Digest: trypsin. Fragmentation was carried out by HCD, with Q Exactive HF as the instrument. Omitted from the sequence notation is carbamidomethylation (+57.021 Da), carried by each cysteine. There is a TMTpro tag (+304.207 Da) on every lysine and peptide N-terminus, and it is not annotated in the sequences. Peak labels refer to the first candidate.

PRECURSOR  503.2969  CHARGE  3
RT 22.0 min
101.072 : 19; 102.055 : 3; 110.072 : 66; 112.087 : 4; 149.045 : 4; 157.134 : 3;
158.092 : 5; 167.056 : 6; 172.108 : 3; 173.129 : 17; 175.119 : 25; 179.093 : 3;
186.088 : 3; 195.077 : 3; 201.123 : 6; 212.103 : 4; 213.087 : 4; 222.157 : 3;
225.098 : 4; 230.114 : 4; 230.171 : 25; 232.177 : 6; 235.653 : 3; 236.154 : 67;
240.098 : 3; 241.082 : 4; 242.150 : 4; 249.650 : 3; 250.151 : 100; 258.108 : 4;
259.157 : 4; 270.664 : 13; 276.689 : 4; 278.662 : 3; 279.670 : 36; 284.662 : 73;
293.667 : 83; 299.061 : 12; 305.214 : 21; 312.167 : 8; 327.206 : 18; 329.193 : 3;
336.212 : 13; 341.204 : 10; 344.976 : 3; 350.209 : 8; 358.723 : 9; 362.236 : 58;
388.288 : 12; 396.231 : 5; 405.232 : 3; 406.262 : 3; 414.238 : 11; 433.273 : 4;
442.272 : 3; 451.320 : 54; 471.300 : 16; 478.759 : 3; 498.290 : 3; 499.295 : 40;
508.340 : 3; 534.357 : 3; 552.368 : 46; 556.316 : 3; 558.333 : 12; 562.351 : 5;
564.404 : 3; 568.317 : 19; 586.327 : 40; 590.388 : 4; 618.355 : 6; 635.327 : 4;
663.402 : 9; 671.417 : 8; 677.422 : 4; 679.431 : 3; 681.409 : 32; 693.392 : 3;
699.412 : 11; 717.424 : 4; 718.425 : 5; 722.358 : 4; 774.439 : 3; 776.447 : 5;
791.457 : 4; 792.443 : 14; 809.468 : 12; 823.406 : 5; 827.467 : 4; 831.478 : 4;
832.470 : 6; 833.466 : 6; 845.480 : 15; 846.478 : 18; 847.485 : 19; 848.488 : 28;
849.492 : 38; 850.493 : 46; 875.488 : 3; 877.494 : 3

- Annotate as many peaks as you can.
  {"101.07": "imm(Q)", "102.06": "imm(E)", "110.07": "imm(H)", "173.13": "int SL-CO", "201.12": "int SL", "225.10": "int HS", "230.11": "int QE-CO", "240.10": "int QE-H2O", "242.15": "int LQ", "250.15": "b2++", "258.11": "int QE", "276.69": "y2++", "284.66": "b3-H2O++", "293.67": "b3++", "305.21": "intact tag", "350.21": "b4++", "362.24": "b1", "396.23": "y4-H2O++", "414.24": "b5++", "451.32": "y1", "471.30": "a2", "478.76": "b6++", "499.30": "b2", "534.36": "y2-H2O", "552.37": "y2", "558.33": "a3", "568.32": "b3-H2O", "586.33": "b3", "663.40": "y3-H2O", "671.42": "a4", "681.41": "y3", "699.41": "b4", "791.46": "y4-H2O", "792.44": "y4-NH3", "809.47": "y4", "827.47": "b5"}

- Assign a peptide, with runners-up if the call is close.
  GHSLQETK
Assignment confidence: 99%
Next best: nothing close

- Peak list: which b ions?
  b1, b2, b3, b4, b5 and b6.

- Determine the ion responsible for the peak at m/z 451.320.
  m/z 451.320 is due to y1, that is, the last residue (K), charge 1+.

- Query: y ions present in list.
  y1, y2, y3 and y4.